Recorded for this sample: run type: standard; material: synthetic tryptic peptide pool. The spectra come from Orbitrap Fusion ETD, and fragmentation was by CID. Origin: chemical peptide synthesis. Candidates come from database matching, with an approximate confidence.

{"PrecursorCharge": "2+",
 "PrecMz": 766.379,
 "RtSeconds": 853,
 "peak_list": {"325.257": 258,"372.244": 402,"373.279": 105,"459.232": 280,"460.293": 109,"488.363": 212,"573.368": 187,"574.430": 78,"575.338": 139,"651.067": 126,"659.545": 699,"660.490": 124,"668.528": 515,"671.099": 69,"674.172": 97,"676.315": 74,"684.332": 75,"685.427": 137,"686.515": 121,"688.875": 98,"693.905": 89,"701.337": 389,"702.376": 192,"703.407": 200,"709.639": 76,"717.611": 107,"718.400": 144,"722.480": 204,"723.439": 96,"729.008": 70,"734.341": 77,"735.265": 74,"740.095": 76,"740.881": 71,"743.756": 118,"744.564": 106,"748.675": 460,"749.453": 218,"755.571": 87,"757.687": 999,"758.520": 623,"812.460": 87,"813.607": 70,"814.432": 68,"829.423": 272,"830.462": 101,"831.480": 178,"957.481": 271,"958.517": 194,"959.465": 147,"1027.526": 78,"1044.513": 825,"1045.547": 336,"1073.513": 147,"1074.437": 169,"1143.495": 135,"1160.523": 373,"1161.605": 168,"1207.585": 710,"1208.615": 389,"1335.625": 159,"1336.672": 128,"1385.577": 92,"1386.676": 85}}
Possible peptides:
- PVQYSQQQNSPQK (confidence 99%)
Modified residues: none
Elemental formula: C65H102N20O23
Monoisotopic mass: 1530.7427 Da
Intensity explained: 23%
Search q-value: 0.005
Precursor neutral mass: 1530.743 Da
Termini: one end was not made by the enzyme
Residues the ladder does not order: P1-V2, P11-K13
Assignments: [(829.423, "y7"), (957.481, "y8 +Q"), (1044.513, "y9 +S"), (1207.585, "y10 +Y"), (1335.625, "y11 +Q"), (959.465, "b8"), (1073.513, "b9 +N"), (1160.523, "b10 +S"), (684.332, "y6-NH3"), (1143.495, "b10-NH3")]